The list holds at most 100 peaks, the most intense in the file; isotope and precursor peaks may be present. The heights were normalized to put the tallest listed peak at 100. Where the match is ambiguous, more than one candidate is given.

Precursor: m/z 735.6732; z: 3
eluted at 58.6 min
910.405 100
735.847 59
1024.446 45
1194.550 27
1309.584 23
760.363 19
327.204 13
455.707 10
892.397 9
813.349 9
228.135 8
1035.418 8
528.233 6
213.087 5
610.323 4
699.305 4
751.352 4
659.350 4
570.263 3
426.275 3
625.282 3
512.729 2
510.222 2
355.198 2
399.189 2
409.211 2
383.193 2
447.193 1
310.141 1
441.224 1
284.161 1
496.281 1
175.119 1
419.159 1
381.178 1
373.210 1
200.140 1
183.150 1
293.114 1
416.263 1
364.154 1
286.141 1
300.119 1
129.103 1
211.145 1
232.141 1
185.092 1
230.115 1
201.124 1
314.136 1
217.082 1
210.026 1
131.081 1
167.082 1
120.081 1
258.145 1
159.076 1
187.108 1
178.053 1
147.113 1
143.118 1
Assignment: ASPDVSEPIDGLNPNEEEHR
Match confidence: secure, 99%
Error: -0.2 ppm
Cleavages seen: 11 of 19
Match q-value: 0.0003
From protein: Platelet glycoprotein 4 (CD36, P16671)
Position in protein: 349-368
Organism: Homo sapiens
Measured neutral mass: 2203.998 Da
Cleavage: one end was not made by the enzyme
Identified fragments: 131.081 -> a(2)+, 159.076 -> b(2)+, 167.082 -> int SP-H2O, 175.119 -> y(1)+, 183.150 -> int PI-CO, 185.092 -> int SP, 187.108 -> int VS, 211.145 -> int PI, 213.087 -> int PD, 217.082 -> int SE, 228.135 -> a(3)+, 286.141 -> int IDG, 300.119 -> int SPD, 314.136 -> int SEP, 383.193 -> int PIDG, 399.189 -> int SPDV, 441.224 -> y(3)+, 447.193 -> y(7)-NH3++, 455.707 -> y(7)++, 496.281 -> int PIDGL, 512.729 -> y(8)++, 528.233 -> int PDVSE, 570.263 -> y(4)+, 610.323 -> int PIDGLN, 625.282 -> int PDVSEP, 699.305 -> y(5)+, 751.352 -> y(13)-H2O++, 760.363 -> y(13)++, 813.349 -> y(6)+, 892.397 -> y(7)-H2O+, 910.405 -> y(7)+, 1024.446 -> y(8)+, 1194.550 -> y(10)+, 1309.584 -> y(11)+

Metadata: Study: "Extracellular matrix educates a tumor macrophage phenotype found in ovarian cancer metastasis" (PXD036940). Sample from Homo sapiens. Sample conditions: clinical group: ovarian cancer metastasis; extract: ECM enrichment, urea solubilization, trypsin digest. enzyme=trypsin. Measurements were performed with Q Exactive as the instrument.